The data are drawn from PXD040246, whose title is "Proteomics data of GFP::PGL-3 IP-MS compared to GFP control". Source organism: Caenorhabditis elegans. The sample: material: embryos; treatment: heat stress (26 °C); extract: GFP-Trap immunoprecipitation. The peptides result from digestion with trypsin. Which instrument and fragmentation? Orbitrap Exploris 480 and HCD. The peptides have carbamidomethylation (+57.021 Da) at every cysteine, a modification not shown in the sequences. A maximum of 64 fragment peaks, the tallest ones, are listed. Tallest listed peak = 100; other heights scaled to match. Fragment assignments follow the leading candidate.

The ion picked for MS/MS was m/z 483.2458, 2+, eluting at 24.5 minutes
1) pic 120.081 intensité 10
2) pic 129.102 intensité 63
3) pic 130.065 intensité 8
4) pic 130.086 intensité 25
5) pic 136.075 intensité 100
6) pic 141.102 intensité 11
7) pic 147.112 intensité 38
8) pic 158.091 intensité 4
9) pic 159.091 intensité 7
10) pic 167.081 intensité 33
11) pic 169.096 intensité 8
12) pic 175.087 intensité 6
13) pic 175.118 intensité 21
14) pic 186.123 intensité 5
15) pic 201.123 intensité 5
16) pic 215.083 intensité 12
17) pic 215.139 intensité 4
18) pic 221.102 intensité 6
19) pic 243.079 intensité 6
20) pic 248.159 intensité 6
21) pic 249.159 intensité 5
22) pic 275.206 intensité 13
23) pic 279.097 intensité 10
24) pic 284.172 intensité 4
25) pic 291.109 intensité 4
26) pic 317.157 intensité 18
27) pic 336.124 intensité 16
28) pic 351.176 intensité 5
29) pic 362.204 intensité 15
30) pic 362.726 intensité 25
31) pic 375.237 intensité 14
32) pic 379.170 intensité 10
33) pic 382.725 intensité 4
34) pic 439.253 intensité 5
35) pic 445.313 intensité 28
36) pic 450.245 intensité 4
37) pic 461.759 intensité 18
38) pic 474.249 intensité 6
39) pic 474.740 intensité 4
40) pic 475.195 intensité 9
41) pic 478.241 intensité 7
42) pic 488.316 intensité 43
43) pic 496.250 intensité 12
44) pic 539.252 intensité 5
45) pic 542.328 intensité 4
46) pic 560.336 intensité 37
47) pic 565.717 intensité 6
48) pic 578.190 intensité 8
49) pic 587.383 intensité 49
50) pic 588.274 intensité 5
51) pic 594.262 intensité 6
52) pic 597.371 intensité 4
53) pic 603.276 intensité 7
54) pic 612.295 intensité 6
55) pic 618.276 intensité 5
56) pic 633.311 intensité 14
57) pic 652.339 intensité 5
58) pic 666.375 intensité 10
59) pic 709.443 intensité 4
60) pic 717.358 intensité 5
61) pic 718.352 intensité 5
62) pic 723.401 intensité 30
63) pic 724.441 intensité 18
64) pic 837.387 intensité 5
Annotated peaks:
y1 +K: 147.112
y2 +K: 275.206
y4 +GL: 445.313
y5 +D: 560.336
y6 +Y: 723.401
y6++: 362.204
b2 +[Gln->pyro-Glu]-QM: 243.079
b5 +YDG: 578.190
y1-H2O: 129.102
y1-NH3: 130.086
y5-H2O: 542.328
a2: 215.083
imm(Y): 136.075
Rank 1: [Gln->pyro-Glu]-QMYDGLKK (high)
Modified residues: cyclisation to pyroglutamate on the N-terminus | Calculated mass: 964.4688 Da | Error: +8.5 ppm | Intensity explained: 42% | Order taken from the database: Q1-M2